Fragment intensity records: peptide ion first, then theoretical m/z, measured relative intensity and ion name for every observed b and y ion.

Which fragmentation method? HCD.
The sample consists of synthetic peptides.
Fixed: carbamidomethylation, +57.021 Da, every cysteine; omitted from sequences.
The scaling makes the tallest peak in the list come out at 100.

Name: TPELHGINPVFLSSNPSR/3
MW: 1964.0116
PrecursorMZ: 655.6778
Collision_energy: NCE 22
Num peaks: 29
175.119 2 y1
199.108 1 b2
262.151 2 y2
359.204 15 y3
380.701 8 y7^2
431.725 17 b8^2
454.235 19 y8^2
473.247 15 y4
480.251 65 b9^2
529.785 83 b10^2
552.296 13 y10^2
560.279 30 y5
578.293 2 b5
603.319 61 b11^2
609.317 6 y11^2
647.311 96 y6
659.861 32 b12^2
694.370 6 y13^2
703.377 11 b13^2
746.893 2 b14^2
748.399 6 b7
760.395 48 y7
803.915 3 b15^2
862.442 23 b8
907.463 100 y8
1006.532 2 y9
1058.563 17 b10
1103.584 2 y10
1205.631 8 b11

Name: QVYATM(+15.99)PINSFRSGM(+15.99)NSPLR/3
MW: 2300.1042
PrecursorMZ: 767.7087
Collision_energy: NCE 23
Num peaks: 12
228.134 25 b2
391.198 7 b3
462.235 2 b4
634.314 7 y11^2
691.336 8 y12^2
756.369 27 b13^2
796.404 100 y14^2
869.922 25 y15^2
920.446 27 y16^2
920.455 27 b8
955.964 23 y17^2
1037.496 65 y18^2

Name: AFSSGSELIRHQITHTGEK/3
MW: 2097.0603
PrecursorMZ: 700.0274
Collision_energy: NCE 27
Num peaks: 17
147.113 3 y1
219.113 23 b2
306.145 5 b3
434.225 2 y4
525.770 2 y9^2
571.283 2 y5
603.821 4 y10^2
657.333 5 b12^2
672.331 5 y6
716.905 5 y12^2
781.426 7 y13^2
785.415 3 y7
824.942 10 y14^2
853.453 24 y15^2
896.969 29 y16^2
913.474 4 y8
940.485 100 y17^2

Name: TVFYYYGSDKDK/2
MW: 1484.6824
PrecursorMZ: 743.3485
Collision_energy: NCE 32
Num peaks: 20
147.113 5 y1
201.123 99 b2
262.140 9 y2
348.192 44 b3
390.235 24 y3
406.693 1 y7^2
488.225 7 y8^2
505.262 10 y4
511.255 7 b4
569.756 8 y9^2
592.294 12 y5
643.290 21 y10^2
649.315 60 y6
674.318 1 b5
692.825 2 y11^2
812.378 79 y7
975.442 100 y8
1138.505 60 y9
1285.573 67 y10
1339.584 1 b11

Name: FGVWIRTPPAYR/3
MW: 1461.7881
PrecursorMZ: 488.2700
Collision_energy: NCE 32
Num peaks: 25
175.119 9 y1
205.097 11 b2
253.640 1 y4^2
302.166 1 y5^2
304.166 1 b3
338.182 1 y2
352.690 1 y6^2
409.219 1 y3
430.741 3 y7^2
430.742 3 b7^2
479.269 1 b8^2
487.283 15 y8^2
490.245 1 b4
506.272 9 y4
563.314 2 b10^2
580.322 59 y9^2
603.325 11 y5
603.329 11 b5
629.856 32 y10^2
658.367 100 y11^2
704.373 7 y6
759.430 1 b6
860.474 1 y7
860.478 1 b7
957.531 2 b8

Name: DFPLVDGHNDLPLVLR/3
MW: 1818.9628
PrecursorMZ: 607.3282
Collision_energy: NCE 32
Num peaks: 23
175.119 12 y1
263.103 14 b2
288.203 9 y2
299.208 23 y5^2
360.155 4 b3
387.271 10 y3
473.239 2 b4
500.355 12 y4
538.814 11 y9^2
567.325 18 y10^2
597.408 100 y5
624.838 28 y11^2
674.373 59 y12^2
710.492 23 y6
730.915 45 y13^2
779.441 78 y14^2
825.519 15 y7
939.562 25 y8
1076.621 4 y9
1110.485 2 b10
1133.643 10 y10
1248.670 10 y11
1347.738 3 y12

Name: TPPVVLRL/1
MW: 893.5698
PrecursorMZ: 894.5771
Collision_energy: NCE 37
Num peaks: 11
199.108 91 b2
288.203 47 y2
296.160 90 b3
395.229 100 b4
401.287 21 y3
494.297 72 b5
500.355 12 y4
607.381 26 b6
696.477 40 y6
763.482 32 b7
793.529 70 y7